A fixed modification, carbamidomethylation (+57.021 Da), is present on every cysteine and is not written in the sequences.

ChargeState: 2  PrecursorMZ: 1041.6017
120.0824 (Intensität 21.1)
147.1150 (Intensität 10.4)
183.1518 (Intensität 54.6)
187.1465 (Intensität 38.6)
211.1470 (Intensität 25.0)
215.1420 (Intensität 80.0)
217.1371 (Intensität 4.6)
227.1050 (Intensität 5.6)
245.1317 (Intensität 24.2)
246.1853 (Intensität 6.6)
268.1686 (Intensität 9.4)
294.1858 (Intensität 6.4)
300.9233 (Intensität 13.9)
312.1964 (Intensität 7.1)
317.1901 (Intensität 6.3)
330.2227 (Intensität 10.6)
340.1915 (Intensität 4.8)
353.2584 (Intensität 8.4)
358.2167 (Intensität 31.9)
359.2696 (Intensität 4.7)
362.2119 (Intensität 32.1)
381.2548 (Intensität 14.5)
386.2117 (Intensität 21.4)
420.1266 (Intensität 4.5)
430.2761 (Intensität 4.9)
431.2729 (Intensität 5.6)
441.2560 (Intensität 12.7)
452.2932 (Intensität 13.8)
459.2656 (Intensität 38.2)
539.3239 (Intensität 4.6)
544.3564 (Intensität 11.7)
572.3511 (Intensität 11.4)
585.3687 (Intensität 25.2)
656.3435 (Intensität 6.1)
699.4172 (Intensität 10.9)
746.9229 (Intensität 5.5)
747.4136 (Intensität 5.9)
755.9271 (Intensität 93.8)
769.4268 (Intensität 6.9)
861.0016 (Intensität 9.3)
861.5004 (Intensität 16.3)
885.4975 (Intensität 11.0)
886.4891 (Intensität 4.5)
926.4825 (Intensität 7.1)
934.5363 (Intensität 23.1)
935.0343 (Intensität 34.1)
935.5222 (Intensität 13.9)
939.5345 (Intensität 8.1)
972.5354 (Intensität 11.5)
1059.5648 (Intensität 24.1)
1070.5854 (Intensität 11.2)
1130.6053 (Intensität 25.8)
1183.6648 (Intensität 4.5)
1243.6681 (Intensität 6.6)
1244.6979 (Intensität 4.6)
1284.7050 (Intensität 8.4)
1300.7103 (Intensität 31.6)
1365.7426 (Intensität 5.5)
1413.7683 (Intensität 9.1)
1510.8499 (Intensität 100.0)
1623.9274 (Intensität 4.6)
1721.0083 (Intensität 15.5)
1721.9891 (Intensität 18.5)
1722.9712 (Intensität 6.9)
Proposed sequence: TIFPIPLGLASSWNPELVK (99%)
Theoretical neutral mass: 2081.1561 Da
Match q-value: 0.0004
Protein match: beta-glucosidase (CKN69_05180, A0A7Z8D0C9)
Protein positions: 95-113
Organism: Carnobacterium divergens
Precursor neutral mass: 2081.189 Da
Order taken from the database: T1-I2, P6-L7, P15-E16
Peak labels:
120.0824 (Intensität 21.1) Imm-F
147.1150 (Intensität 10.4) y1
183.1518 (Intensität 54.6) PI-CO internal
187.1465 (Intensität 38.6) a2
211.1470 (Intensität 25.0) PI internal
215.1420 (Intensität 80.0) b2
217.1371 (Intensität 4.6) FP-CO internal
227.1050 (Intensität 5.6) PE internal
245.1317 (Intensität 24.2) FP internal
246.1853 (Intensität 6.6) y2
268.1686 (Intensität 9.4) PLG internal
294.1858 (Intensität 6.4) none
300.9233 (Intensität 13.9) none
312.1964 (Intensität 7.1) none
317.1901 (Intensität 6.3) none
330.2227 (Intensität 10.6) none
340.1915 (Intensität 4.8) PEL internal
353.2584 (Intensität 8.4) none
358.2167 (Intensität 31.9) IFP internal
359.2696 (Intensität 4.7) y3
362.2119 (Intensität 32.1) b3
381.2548 (Intensität 14.5) IPLG internal
386.2117 (Intensität 21.4) none
420.1266 (Intensität 4.5) none
430.2761 (Intensität 4.9) none
431.2729 (Intensität 5.6) a4
441.2560 (Intensität 12.7) b4-H2O
452.2932 (Intensität 13.8) PLGLA internal
459.2656 (Intensität 38.2) b4
539.3239 (Intensität 4.6) PLGLAS internal
544.3564 (Intensität 11.7) a5
572.3511 (Intensität 11.4) b5
585.3687 (Intensität 25.2) y5
656.3435 (Intensität 6.1) none
699.4172 (Intensität 10.9) y6
746.9229 (Intensität 5.5) y14-H2O 2+
747.4136 (Intensität 5.9) y14-NH3 2+
755.9271 (Intensität 93.8) y14 2+
769.4268 (Intensität 6.9) none
861.0016 (Intensität 9.3) y16 2+
861.5004 (Intensität 16.3) y16 2+ iso1
885.4975 (Intensität 11.0) y7
886.4891 (Intensität 4.5) none
926.4825 (Intensität 7.1) none
934.5363 (Intensität 23.1) y17 2+
935.0343 (Intensität 34.1) y17 2+ iso1
935.5222 (Intensität 13.9) none
939.5345 (Intensität 8.1) none
972.5354 (Intensität 11.5) y8
1059.5648 (Intensität 24.1) y9
1070.5854 (Intensität 11.2) none
1130.6053 (Intensität 25.8) y10
1183.6648 (Intensität 4.5) none
1243.6681 (Intensität 6.6) y11
1244.6979 (Intensität 4.6) none
1284.7050 (Intensität 8.4) none
1300.7103 (Intensität 31.6) y12
1365.7426 (Intensität 5.5) none
1413.7683 (Intensität 9.1) none
1510.8499 (Intensität 100.0) y14
1623.9274 (Intensität 4.6) y15
1721.0083 (Intensität 15.5) y16
1721.9891 (Intensität 18.5) none
1722.9712 (Intensität 6.9) none

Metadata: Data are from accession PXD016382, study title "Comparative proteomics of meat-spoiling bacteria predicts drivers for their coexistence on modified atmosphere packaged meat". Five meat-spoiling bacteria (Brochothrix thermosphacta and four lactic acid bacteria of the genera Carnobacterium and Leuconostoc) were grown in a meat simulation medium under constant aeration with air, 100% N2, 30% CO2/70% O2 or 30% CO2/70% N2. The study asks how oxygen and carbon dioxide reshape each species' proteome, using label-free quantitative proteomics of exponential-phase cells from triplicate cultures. Sample details: material: bacterial cells; medium: meat simulation medium; time: exponential growth phase. The enzyme used for digestion was trypsin. Mass spectrometer Q Exactive HF-X, fragmentation HCD.